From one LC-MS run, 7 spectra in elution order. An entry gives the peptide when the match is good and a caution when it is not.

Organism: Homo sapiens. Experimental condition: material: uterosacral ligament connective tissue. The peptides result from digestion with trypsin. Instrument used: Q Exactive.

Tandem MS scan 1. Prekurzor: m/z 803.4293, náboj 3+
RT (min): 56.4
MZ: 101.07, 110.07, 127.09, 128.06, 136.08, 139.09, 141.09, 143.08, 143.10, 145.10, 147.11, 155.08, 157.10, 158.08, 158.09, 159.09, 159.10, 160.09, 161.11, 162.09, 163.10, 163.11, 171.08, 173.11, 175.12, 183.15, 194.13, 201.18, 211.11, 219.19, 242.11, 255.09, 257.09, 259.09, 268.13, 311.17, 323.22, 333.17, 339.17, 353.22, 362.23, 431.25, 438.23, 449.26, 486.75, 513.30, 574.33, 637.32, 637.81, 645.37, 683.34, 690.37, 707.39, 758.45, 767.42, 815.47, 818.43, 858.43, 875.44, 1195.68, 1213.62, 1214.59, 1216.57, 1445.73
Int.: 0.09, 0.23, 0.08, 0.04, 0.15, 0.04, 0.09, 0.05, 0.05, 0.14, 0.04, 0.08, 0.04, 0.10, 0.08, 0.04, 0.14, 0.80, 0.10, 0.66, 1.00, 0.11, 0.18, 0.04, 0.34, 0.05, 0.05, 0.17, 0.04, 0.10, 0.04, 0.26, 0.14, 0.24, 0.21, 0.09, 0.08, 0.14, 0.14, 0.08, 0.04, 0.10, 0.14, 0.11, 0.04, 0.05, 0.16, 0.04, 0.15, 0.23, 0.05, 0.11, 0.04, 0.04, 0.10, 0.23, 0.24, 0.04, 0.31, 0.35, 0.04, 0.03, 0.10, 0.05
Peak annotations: 175.12 -> y1 +R, 574.33 -> y6, 645.37 -> y7 +A, 758.45 -> y8 +I, 815.47 -> y9 +G, 513.30 -> y11++ +PL, 1195.68 -> y13 +P[Oxidation]G, 767.42 -> y17++, 362.23 -> b1 +[iTRAQ8plex]-G, 449.26 -> b2 +S, 690.37 -> b5 +P[Oxidation]GA, 818.43 -> b6 +Q, 875.44 -> b7 +G, 1213.62 -> b11, 158.09 -> y1-NH3, 431.25 -> b2-H2O, 858.43 -> b7-NH3, 242.11 -> int P[Oxidation]GA, 268.13 -> int GPP[Oxidation], 339.17 -> int PP[Oxidation]GA, 438.23 -> int P[Oxidation]GPLG, 101.07 -> imm. Q
Candidate peptides:
  [iTRAQ8plex]-GSP[Oxidation]GAQGPP[Oxidation]GAP[Oxidation]GPLGIAGITGAR: 70%
  other: 30%

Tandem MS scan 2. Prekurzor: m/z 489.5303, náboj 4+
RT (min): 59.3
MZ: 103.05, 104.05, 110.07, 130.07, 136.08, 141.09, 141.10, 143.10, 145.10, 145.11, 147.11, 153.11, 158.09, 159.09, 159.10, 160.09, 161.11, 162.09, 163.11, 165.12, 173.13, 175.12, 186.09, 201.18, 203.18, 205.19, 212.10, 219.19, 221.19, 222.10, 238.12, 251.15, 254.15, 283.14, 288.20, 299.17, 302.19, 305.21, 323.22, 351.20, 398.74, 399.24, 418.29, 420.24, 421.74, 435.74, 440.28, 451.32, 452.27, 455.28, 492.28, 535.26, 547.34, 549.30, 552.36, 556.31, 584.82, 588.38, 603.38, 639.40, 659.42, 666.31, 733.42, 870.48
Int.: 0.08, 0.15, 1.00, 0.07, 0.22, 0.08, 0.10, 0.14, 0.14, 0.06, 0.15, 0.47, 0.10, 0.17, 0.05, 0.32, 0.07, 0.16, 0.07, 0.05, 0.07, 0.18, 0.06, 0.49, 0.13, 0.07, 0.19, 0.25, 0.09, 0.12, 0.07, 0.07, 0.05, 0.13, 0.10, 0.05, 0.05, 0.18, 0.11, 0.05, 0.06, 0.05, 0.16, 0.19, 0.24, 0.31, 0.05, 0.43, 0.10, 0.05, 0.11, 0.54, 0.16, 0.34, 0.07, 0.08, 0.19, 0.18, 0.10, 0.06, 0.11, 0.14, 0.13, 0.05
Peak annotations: 451.32 -> y1 +K[iTRAQ8plex], 552.36 -> y2 +T, 639.40 -> y3 +S, 418.29 -> b1 +[iTRAQ8plex]-I, 547.34 -> b2 +E, 733.42 -> b3 +W, 870.48 -> b4 +H, 435.74 -> b4++, 492.28 -> b5++ +L, 549.30 -> b6++ +N, 584.82 -> b7++ +A, 299.17 -> int LNA, 110.07 -> imm. H, 159.09 -> imm. W, 305.21 -> intact tag
Candidate peptides:
  [iTRAQ8plex]-IEWHLNAFSTK[iTRAQ8plex] via the M+1 peak: 99%
From protein: Collagen alpha-1(XIV) chain (COL14A1, Q05707)
Taxon: Homo sapiens

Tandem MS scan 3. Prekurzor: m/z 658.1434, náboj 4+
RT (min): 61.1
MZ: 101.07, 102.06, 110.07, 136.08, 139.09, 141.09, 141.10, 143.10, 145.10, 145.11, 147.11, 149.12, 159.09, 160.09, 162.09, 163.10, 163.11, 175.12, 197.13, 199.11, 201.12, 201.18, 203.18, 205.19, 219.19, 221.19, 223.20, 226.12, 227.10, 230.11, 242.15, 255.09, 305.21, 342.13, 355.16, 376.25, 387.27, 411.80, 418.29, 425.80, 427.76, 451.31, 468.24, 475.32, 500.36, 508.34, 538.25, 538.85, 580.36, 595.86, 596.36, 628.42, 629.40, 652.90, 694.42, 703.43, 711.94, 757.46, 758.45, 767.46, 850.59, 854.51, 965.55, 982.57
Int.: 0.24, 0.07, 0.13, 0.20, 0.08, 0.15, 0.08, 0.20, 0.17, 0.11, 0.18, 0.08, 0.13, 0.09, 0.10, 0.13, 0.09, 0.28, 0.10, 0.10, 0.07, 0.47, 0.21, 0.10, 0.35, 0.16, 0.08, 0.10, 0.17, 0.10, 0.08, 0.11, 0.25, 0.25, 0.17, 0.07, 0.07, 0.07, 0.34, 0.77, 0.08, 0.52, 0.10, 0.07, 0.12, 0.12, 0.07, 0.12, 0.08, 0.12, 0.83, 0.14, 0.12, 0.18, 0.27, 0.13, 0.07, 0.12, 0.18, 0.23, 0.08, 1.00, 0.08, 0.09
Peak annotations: 175.12 -> y1 +R, 387.27 -> y3 +VL, 500.36 -> y4 +L, 628.42 -> y5 +Q, 757.46 -> y6 +Q[Deamidated], 854.51 -> y7 +P, 427.76 -> y7++, 982.57 -> y8 +Q, 418.29 -> b1 +[iTRAQ8plex]-L, 850.59 -> b2 +K[iTRAQ8plex], 425.80 -> b2++, 538.85 -> b4++ +PE, 596.36 -> b5++ +D, 652.90 -> b6++ +I, 703.43 -> b7++ +T, 767.46 -> b8++ +Q, 965.55 -> y8-NH3, 694.42 -> b7-H2O++, 758.45 -> b8-H2O++, 199.11 -> int PE-CO, 226.12 -> int QP, 227.10 -> int PE, 230.11 -> int TQ, 242.15 -> int QI, 342.13 -> int PED, 355.16 -> int QPQ[Deamidated], 468.24 -> int IQPQ[Deamidated], 101.07 -> imm. Q, 102.06 -> imm. E
Candidate peptides:
  [iTRAQ8plex]-LK[iTRAQ8plex]PEDITQIQPQ[Deamidated]QLVLR via the M+1 peak: 75%
  [iTRAQ8plex]-LK[iTRAQ8plex]PEDITQIQPQQ[Deamidated]LVLR via the M+1 peak: 15%
From protein: Integrin beta-1 (ITGB1, P05556)
Taxon: Homo sapiens

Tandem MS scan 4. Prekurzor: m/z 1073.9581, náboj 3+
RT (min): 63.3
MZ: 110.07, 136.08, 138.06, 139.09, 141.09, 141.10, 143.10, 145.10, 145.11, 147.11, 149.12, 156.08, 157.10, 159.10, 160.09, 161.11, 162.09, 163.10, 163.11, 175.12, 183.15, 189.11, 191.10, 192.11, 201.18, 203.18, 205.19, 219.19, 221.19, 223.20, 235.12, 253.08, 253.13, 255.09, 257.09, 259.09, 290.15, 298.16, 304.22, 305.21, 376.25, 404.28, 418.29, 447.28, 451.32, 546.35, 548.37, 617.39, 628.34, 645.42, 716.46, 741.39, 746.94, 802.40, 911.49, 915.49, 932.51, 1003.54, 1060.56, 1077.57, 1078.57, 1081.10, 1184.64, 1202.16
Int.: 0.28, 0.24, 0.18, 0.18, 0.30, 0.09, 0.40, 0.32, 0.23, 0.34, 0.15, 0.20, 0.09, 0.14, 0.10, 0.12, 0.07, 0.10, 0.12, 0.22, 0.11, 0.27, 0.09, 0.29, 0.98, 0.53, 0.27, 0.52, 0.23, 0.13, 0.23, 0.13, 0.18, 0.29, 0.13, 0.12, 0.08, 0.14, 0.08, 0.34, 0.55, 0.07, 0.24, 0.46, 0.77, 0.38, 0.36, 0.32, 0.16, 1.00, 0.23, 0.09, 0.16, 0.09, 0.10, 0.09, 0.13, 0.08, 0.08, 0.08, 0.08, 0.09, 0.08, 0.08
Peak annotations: 451.32 -> y1 +K[iTRAQ8plex], 548.37 -> y2 +P, 645.42 -> y3 +P, 716.46 -> y4 +A, 376.25 -> b1 +[iTRAQ8plex]-A, 447.28 -> b2 +A, 546.35 -> b3 +V, 617.39 -> b4 +A, 932.51 -> b6 +WE, 1003.54 -> b7 +A, 1060.56 -> b8 +G, 746.94 -> b9++ +K[iTRAQ8plex], 1081.10 -> b15++, 1202.16 -> b17++ +IE, 305.21 -> intact tag
Candidate peptides:
  [iTRAQ8plex]-AAVAWEAGK[iTRAQ8plex]PLSIEEIEVAPPK[iTRAQ8plex] via the M+2 peak: 99%
From protein: Alcohol dehydrogenase class-3 (ADH5, P11766)
Taxon: Homo sapiens

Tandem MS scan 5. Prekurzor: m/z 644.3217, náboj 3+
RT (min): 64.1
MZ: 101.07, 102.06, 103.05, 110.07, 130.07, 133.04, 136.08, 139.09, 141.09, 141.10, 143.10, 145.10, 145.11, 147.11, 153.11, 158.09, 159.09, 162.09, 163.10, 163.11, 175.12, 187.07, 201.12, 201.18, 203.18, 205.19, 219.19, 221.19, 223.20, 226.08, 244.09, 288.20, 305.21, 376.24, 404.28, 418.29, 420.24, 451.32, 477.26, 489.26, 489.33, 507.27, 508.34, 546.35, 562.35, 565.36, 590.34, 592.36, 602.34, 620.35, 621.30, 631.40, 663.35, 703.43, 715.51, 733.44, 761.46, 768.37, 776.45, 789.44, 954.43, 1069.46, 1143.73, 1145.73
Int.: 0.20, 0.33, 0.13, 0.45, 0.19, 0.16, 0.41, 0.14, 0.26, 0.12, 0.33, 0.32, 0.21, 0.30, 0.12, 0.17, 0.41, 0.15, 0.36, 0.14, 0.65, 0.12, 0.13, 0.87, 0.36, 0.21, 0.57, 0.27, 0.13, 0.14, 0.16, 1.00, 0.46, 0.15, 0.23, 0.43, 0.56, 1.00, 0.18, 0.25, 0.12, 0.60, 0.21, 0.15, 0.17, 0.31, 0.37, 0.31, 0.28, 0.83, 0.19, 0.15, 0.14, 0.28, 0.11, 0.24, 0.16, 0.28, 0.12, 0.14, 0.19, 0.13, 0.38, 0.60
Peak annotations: 175.12 -> y1 +R, 288.20 -> y2 +L, 621.30 -> y5 +SMD, 768.37 -> y6 +F, 954.43 -> y8 +GE, 1069.46 -> y9 +D, 420.24 -> b1 +[iTRAQ8plex]-D, 507.27 -> b2 +S, 620.35 -> b3 +L, 733.44 -> b4 +L, 158.09 -> y1-NH3, 489.26 -> b2-H2O, 602.34 -> b3-H2O, 592.36 -> a3, 101.07 -> imm. Q, 102.06 -> imm. E
Candidate peptides:
  [iTRAQ8plex]-DSLLQDGEFSMDLR via the M+1 peak: 99%
From protein: Profilin-1 (PFN1, P07737)
Taxon: Homo sapiens

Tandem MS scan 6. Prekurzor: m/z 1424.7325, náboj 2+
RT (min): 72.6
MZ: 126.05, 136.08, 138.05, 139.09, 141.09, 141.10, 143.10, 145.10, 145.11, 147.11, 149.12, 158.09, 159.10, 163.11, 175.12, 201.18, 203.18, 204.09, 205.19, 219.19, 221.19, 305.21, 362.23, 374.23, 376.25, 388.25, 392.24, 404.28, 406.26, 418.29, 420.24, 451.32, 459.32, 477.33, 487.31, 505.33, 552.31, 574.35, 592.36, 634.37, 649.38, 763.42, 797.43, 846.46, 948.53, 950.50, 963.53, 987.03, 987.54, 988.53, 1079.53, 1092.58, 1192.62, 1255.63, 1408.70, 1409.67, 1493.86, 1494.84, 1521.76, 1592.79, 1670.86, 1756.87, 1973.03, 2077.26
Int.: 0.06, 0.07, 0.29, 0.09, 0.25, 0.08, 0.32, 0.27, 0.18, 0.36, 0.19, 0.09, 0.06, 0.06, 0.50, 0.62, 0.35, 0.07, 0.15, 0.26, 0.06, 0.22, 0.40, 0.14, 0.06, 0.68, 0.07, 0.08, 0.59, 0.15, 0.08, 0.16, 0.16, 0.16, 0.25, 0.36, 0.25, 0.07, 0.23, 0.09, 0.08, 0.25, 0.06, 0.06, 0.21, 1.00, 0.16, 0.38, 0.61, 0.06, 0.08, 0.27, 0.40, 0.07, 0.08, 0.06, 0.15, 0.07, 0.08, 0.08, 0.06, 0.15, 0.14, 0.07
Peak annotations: 175.12 -> y1 +R, 552.31 -> y4 +YTL, 950.50 -> y8, 1079.53 -> y9 +E, 1192.62 -> y10 +L, 1408.70 -> y12 +TD, 1521.76 -> y13 +L, 1592.79 -> y14 +A, 406.26 -> b1 +[iTRAQ8plex]-T, 505.33 -> b2 +V, 592.36 -> b3 +S, 649.38 -> b4 +G, 763.42 -> b5 +N, 963.53 -> b7 +TV, 1092.58 -> b8 +E, 1255.63 -> b9 +Y, 158.09 -> y1-NH3, 487.31 -> b2-H2O, 574.35 -> b3-H2O, 846.46 -> b6-H2O, 477.33 -> a2, 136.08 -> imm. Y, 305.21 -> intact tag
Candidate peptides:
  [iTRAQ8plex]-TVSGNTVEYALTDLEPATEYTLR via the M+1 peak: 99%
From protein: Tenascin (TNC, P24821)
Taxon: Homo sapiens

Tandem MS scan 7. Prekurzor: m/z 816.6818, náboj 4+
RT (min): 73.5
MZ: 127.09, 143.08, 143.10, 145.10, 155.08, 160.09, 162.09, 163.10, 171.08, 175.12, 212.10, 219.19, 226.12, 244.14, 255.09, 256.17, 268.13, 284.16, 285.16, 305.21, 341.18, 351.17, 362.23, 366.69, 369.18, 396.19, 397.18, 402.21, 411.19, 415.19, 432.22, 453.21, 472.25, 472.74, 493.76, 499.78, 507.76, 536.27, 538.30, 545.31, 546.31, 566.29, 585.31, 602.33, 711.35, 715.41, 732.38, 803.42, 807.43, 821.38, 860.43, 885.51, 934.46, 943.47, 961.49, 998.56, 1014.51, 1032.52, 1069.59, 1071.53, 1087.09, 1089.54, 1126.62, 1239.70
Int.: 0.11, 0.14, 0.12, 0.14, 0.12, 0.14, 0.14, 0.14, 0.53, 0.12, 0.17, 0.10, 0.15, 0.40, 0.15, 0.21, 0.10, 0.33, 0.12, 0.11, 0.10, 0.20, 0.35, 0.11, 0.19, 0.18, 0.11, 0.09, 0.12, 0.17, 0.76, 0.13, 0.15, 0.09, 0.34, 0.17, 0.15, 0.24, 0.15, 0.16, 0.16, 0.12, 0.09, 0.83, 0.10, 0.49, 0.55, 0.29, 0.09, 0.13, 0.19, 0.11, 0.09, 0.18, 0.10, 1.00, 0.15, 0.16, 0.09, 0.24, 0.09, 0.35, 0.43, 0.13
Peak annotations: 175.12 -> y1 +R, 943.47 -> b6, 1014.51 -> b7 +A, 1071.53 -> b8 +G, 1087.09 -> y16-H2O++
Candidate peptides:
  [iTRAQ8plex]-FISGSM[Oxidation]AGATAQTFIYPMEVMK[iTRAQ8plex]TR via the M+2 peak: 25%
  other: 75%